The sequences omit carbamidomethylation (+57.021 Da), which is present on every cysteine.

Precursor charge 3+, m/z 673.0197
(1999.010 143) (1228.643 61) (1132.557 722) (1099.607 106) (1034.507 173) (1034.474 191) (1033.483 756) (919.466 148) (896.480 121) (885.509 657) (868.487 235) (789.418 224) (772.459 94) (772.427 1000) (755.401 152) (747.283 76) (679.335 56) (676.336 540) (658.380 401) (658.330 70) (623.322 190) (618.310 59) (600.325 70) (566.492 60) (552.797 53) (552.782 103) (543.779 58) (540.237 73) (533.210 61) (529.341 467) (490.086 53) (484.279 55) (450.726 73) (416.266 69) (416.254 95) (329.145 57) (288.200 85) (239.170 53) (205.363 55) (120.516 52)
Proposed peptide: RGDVTFLEDVLNEIQLR (99%)
Chemical formula: C88H145N25O29; Monoisotopic mass: 2016.0640 Da; Precursor mass error: -13.2 ppm; Share of listed intensity explained: 76%; Backbone bonds with an ion: 10 of 16; Taxon: Homo sapiens; Neutral mass: 2016.037 Da
Fragment matches:
  772.427 y6
  1033.483 b9
  1132.557 b10
  885.509 y7
  676.336 b6
  529.341 y4
  658.380 y5
  868.487 y7-NH3
  789.418 b7
  623.322 b11(2+)
  755.401 y6-NH3
  1099.607 y9
  416.254 y3
  288.200 y2
  450.726 b8-H2O(2+)
  658.330 b6-H2O
  1228.643 y10
  484.279 y8-NH3(2+)

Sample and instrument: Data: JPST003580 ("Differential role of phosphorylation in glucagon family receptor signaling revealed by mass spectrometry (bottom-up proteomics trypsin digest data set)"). Biological source: Homo sapiens. Sample details: strain: FreeStyle 293-F; material: cells; treatment: vehicle (DMSO); time: 10 min. Digestion was done with trypsin.